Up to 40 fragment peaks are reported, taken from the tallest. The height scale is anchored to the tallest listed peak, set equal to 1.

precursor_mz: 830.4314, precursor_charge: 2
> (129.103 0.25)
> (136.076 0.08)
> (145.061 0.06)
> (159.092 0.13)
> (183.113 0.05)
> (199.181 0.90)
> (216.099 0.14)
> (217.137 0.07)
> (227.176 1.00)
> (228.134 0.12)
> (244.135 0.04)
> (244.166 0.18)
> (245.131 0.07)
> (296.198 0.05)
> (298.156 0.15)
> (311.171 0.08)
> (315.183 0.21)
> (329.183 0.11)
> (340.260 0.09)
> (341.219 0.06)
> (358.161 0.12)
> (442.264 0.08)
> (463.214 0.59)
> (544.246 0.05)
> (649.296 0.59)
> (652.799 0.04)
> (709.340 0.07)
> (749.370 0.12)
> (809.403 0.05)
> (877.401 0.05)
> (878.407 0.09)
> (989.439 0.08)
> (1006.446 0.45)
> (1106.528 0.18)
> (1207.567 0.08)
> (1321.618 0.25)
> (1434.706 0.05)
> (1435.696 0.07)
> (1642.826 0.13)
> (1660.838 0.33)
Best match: LLLNTVEEVWKDGGS, probability 90%
Modifications: none | Formula: C74H118N18O25 | Mass error: -2.0 ppm | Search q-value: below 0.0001 | Source protein: Uncharacterized protein YcgL (ycgL, P94389) | Position in protein: 246-260 | Species: Bacillus subtilis | Measured neutral mass: 1658.848 Da
Annotated peaks: 227.176 -> b2, 199.181 -> a2, 649.296 -> y6, 463.214 -> y5, 1006.446 -> y9, 315.183 -> int WK, 216.099 -> int NT, 159.092 -> immonium W, 228.134 -> int LN, 358.161 -> int VEE, 329.183 -> int LNT, 340.260 -> b3, 311.171 -> int LNT-H2O, 442.264 -> int LLNT, 145.061 -> y2-H2O, 341.219 -> int LLN, 877.401 -> y8

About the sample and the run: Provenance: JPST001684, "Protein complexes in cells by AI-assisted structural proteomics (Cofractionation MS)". The origin of the sample is Bacillus subtilis subsp. subtilis str. 168. Sample details: strain: 168. The protease used was trypsin. Recorded on Q Exactive.